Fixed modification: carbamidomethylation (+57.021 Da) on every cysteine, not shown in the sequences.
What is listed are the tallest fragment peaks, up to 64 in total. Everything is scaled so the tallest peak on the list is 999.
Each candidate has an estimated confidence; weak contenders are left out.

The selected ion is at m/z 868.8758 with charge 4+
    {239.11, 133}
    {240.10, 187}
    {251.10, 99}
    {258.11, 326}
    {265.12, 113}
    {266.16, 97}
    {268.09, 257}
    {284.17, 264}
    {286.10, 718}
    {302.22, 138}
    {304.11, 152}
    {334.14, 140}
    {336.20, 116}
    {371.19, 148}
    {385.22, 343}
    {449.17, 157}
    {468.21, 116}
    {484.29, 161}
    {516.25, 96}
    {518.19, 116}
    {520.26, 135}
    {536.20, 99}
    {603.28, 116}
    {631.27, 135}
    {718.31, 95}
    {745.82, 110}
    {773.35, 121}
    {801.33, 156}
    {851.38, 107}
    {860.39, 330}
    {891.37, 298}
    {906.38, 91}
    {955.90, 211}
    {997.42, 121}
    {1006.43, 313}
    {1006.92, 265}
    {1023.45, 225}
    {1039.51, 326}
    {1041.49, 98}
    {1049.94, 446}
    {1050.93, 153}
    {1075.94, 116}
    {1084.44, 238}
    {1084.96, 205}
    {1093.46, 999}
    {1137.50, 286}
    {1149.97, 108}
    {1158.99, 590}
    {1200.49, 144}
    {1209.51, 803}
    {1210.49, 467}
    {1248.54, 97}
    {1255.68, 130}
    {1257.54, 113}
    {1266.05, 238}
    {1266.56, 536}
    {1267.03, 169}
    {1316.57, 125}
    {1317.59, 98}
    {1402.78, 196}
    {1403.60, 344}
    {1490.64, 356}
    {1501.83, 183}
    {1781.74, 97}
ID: DSTYSLSSTLTMSSTEYQSHENYSCEVTHK
How sure: 0.99
Modified residues: only the fixed ones
Theoretical neutral mass: 3471.4719 Da
Precursor mass error: +0.6 ppm
Matched intensity: 69%
Bond coverage: 20 of 29
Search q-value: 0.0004
Neutral mass: 3471.474 Da
Peak assignments:
284.17,y2
385.22,y3
484.29,y4
773.35,y6
860.39,y7
1023.45,y8
1137.50,y9
1266.56,y10
1403.60,y11
1490.64,y12
745.82,y12++
1781.74,y14
891.37,y14++
955.90,y15++
1006.43,y16++
1049.94,y17++
1093.46,y18++
1158.99,y19++
1209.51,y20++
1266.05,y21++
1316.57,y22++
304.11,b3
266.16,y2-H2O
1248.54,y10-H2O
801.33,y13-NH3++
997.42,y16-H2O++
1084.44,y18-H2O++
1084.96,y18-NH3++
1149.97,y19-H2O++
1200.49,y20-H2O++
1257.54,y21-NH3++
286.10,b3-H2O
449.17,b4-H2O
536.20,b5-H2O
239.11,internal TH
251.10,internal YS
265.12,internal TY

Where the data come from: The sample comes from Ursus arctos arctos. The sample: material: blood plasma (EDTA); extract: 50K MWCO filter permeate. Digestion protease: trypsin. Setup: Q Exactive HF, HCD.